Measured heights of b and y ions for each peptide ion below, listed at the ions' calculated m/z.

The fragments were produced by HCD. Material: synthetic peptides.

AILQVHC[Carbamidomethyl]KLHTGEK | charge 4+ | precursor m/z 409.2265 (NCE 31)
147.113	370	y1
185.128	300	b2
286.145	100	y5^2
333.177	170	y3
342.687	50	y6^2
370.522	80	y9^3
403.545	40	y10^3
434.225	370	y4
446.231	40	y11^3
483.926	599	y12^3
486.750	180	y8^2
555.280	999	y9^2
571.283	270	y5
604.814	669	y10^2
668.843	200	y11^2
684.367	130	y6
725.385	170	y12^2
812.462	140	y7
972.493	350	y8
1109.552	50	y9

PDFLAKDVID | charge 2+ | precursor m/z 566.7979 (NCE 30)
134.045	190	y1
213.087	999	b2
247.129	380	y2
360.155	599	b3
394.203	300	b7^2
443.737	480	b8^2
473.239	210	b4
500.279	60	b9^2
544.277	280	b5
589.319	220	y5
660.356	400	y6
672.372	90	b6
773.440	250	y7
787.398	310	b7
886.467	949	b8
920.509	300	y8
999.551	70	b9
1035.536	260	y9

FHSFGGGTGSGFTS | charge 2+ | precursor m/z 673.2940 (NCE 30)
106.050	130	y1
207.098	999	y2
285.135	599	b2
354.166	100	y3
372.167	210	b3
496.715	110	b11^2
519.235	80	b4
570.249	70	b12^2
576.257	60	b5
620.773	150	b13^2
633.278	80	b6
690.299	140	b7
791.347	160	b8
848.369	120	b9
935.401	130	b10
974.421	270	y11
992.422	629	b11
1139.490	559	b12

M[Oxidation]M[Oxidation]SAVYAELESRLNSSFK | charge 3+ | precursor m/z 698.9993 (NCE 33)
147.113	380	y1
294.181	230	y2
295.078	420	b2
381.213	90	y3
382.110	90	b3
453.147	120	b4
468.245	90	y4
469.756	120	y8^2
534.278	50	y9^2
552.216	70	b5
582.288	80	y5
590.820	220	y10^2
655.341	200	y11^2
690.859	490	y12^2
695.372	40	y6
772.391	999	y13^2
821.925	440	y14^2
851.473	30	y7
857.444	400	y15^2
900.960	529	y16^2
938.505	160	y8
974.478	40	y17^2
1067.548	170	y9
1180.632	190	y10
1309.675	160	y11
1380.712	190	y12
1543.775	120	y13